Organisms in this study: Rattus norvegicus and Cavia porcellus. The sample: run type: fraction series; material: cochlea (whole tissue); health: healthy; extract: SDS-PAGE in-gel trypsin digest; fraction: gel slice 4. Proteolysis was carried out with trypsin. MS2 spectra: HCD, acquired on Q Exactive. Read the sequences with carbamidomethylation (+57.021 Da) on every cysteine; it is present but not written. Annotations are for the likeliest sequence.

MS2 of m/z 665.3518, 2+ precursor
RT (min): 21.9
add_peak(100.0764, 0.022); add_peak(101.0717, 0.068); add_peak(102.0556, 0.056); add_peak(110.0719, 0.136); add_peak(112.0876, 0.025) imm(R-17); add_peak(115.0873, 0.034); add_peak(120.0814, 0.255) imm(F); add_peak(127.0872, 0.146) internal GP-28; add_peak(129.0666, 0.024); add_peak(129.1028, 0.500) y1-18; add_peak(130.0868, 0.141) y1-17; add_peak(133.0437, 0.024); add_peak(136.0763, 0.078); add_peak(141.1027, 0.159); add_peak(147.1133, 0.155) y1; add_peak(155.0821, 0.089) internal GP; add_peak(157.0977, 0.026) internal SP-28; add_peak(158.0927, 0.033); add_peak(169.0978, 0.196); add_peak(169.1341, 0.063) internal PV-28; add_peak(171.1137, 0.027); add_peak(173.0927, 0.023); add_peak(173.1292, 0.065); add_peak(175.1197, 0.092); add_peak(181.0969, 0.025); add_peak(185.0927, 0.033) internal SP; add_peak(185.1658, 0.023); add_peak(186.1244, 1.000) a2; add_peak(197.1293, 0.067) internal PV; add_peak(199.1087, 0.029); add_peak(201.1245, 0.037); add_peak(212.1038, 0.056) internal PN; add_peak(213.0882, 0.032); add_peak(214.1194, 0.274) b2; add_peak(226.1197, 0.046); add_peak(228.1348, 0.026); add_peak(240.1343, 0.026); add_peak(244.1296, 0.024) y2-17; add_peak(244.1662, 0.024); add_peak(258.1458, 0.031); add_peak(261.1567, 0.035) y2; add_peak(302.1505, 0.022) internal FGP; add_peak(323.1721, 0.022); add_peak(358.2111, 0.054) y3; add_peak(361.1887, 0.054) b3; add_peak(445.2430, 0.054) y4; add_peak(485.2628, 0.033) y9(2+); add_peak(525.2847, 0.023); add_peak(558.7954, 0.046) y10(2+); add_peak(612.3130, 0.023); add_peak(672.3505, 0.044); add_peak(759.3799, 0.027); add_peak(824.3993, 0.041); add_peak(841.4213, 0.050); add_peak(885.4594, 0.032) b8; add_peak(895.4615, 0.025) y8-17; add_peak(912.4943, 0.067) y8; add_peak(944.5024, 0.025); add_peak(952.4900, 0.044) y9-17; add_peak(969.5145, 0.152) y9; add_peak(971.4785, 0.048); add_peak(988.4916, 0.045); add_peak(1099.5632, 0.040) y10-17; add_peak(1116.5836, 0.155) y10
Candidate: NVFGPVRDSPNK
Match probability: 0.99
Also possible: n/a
Mods: none; Precursor mass error: +4.0 ppm; Backbone bonds with an ion: 7 of 11; Taxon: Cavia porcellus; Measured neutral mass: 1328.689 Da; Residues the ladder does not order: N1-V2, P5-D8